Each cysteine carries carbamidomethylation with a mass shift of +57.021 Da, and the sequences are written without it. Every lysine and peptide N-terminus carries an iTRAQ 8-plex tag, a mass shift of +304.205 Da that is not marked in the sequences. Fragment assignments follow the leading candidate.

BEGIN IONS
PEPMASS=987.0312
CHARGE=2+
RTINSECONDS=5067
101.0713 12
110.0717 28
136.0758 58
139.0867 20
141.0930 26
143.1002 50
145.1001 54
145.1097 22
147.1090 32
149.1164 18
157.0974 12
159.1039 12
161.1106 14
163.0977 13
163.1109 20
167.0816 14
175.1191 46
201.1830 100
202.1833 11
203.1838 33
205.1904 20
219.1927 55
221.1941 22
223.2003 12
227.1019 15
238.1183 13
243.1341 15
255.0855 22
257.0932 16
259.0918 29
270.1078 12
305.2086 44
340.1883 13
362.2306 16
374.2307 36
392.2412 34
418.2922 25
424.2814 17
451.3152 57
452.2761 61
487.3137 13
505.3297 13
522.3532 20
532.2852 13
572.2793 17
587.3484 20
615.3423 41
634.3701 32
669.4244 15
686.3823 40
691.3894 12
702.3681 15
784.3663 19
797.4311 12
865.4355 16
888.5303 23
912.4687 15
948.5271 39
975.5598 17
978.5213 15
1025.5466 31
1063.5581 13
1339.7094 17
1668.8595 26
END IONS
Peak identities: 101.0713 is immonium Q, 136.0758 is immonium Y, 175.1191 is y1, 392.2412 is b1, 487.3137 is b2-H2O, 505.3297 is b2, 532.2852 is y9^2, 634.3701 is b3, 797.4311 is b4, 948.5271 is y8, 978.5213 is precursor-NH3^2, 1025.5466 is b6, 1063.5581 is y9, 1339.7094 is y11
Best hit: SLEYLDLSFNQIAR - firm, 99%
Modified residues: only the fixed ones
Calculated monoisotopic mass: 1972.0572 Da
Explained intensity: 21%
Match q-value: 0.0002
Source protein: Lumican (LUM, P51884)
Residues: 185-198
Precursor neutral mass: 1972.048 Da

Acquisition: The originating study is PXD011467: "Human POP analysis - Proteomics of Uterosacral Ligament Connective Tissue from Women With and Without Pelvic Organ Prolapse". The specimen is from Homo sapiens. The sample: material: uterosacral ligament connective tissue. enzyme=trypsin. Analysis was carried out on Q Exactive.